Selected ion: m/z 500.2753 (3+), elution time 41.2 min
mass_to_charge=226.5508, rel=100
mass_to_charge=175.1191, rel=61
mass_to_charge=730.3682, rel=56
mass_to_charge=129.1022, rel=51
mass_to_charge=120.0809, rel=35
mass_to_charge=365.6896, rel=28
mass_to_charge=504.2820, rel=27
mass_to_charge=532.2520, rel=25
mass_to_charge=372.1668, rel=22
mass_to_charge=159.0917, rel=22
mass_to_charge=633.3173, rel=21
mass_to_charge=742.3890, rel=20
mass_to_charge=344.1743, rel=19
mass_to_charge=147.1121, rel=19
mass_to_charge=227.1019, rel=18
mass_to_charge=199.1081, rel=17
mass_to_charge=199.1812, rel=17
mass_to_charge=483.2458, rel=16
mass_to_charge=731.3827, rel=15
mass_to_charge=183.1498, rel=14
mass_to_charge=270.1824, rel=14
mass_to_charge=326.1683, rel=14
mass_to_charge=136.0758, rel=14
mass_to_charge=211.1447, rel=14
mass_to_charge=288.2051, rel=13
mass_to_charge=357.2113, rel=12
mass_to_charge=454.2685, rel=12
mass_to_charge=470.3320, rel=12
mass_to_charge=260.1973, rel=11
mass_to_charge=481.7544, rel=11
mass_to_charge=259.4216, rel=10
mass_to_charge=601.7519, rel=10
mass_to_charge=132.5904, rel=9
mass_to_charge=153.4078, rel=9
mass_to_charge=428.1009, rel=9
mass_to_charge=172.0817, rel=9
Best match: KLDPITTPESELR 0.99
Calculated monoisotopic mass: 1497.8039 Da; Precursor mass error: +0.1 ppm; Matched intensity: 31%; Bond coverage: 7 of 12; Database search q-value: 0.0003
Identified fragments: 175.1191 [y1+], 288.2051 [y2+], 326.1683 [internal LDP], 357.2113 [b3+], 365.6896 [y6++], 454.2685 [b4+], 504.2820 [y4+], 633.3173 [y5+], 730.3682 [y6+]

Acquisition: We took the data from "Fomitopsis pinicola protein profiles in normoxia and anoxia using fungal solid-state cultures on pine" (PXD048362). The sample originates from Fomitopsis pinicola. Proteins were cut into peptides with trypsin. Spectra were acquired on Orbitrap Exploris 480.